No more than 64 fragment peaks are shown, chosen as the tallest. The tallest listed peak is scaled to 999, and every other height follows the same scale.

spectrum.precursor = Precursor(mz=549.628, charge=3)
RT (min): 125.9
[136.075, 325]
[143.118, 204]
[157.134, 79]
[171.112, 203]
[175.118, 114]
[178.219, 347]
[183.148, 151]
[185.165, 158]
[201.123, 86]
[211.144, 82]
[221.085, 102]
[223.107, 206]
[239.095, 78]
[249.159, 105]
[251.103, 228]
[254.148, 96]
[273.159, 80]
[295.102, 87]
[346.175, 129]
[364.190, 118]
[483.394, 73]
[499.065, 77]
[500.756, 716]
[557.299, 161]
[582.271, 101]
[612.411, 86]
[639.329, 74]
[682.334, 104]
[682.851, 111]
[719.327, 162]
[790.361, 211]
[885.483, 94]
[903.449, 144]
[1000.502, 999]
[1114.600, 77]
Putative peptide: VAISYLPLAHMFER
Confidence in the match: 99%
Modifications: none | Elemental formula: C77H119N19O19S | Calculated monoisotopic mass: 1645.8650 Da | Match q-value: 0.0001 | Protein match: Long-chain-fatty-acid--CoA ligase 5 (ACSL5, Q9ULC5) | Organism: Homo sapiens | Precursor neutral mass: 1645.862 Da | Stretches of unproven order: V1-A2, S4-Y5, M11-E13
Matched peaks: imm Y = 136.075, a2 = 143.118, b2 = 171.112, y1 = 175.118, internal LP-CO = 183.148, internal IS = 201.123, internal LP = 211.144, internal SY-CO = 223.107, internal SY = 251.103, y8²⁺ = 500.756, y9²⁺ = 557.299, y4 = 582.271, y11²⁺ = 682.334, y5 = 719.327, y6 = 790.361, y7 = 903.449, y8 = 1000.502

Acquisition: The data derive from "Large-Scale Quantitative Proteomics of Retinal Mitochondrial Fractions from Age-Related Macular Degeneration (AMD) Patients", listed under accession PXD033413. The sample analysed here came from Homo sapiens. Recorded for this sample: material: retinal pigment epithelium, organelle-enriched fraction; clinical group: no AMD (Minnesota Grading System stage 1). Proteins were digested with trypsin. Which instrument? Orbitrap Fusion Lumos.